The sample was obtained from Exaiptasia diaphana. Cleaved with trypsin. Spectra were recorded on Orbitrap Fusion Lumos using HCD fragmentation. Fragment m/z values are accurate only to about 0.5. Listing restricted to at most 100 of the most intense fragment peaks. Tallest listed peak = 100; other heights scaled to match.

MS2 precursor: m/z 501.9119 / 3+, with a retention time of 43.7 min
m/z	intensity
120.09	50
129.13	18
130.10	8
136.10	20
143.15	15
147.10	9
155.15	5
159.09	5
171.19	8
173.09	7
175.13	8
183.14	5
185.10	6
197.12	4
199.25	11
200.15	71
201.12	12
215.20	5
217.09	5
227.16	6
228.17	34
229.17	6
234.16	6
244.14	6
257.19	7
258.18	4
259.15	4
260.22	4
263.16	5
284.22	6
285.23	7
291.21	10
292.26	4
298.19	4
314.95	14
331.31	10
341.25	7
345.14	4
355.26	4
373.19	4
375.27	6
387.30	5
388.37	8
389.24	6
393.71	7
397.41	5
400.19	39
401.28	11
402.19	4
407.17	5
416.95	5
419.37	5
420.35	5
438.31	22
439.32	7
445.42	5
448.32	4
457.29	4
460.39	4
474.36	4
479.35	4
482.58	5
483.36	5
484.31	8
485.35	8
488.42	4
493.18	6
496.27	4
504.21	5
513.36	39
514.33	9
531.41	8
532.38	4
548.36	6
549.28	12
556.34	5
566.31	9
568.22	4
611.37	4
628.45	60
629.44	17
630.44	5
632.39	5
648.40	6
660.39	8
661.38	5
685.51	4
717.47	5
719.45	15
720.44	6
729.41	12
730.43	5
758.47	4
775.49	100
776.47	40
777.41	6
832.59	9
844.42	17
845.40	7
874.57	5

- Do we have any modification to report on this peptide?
  The answer is no.

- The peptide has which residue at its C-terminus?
  K, that is, lysine.

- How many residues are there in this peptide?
  Number of residues: 12.

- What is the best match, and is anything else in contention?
  RQDLFDYQFGSK [almost certain]

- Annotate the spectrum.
  120.09	F immonium
129.13	a1 or y1-H2O
136.10	Y immonium
143.15	b2++
147.10	y1
234.16	y2
285.23	b2
291.21	y3
400.19	b3
401.28	b3 13C
438.31	y4
439.32	y4 13C
513.36	b4
514.33	b4 13C
548.36	y5-H2O
549.28	y5-NH3
566.31	y5
660.39	b5
729.41	y6
730.43	y6 13C
775.49	b6
776.47	b6 13C
844.42	y7
845.40	y7 13C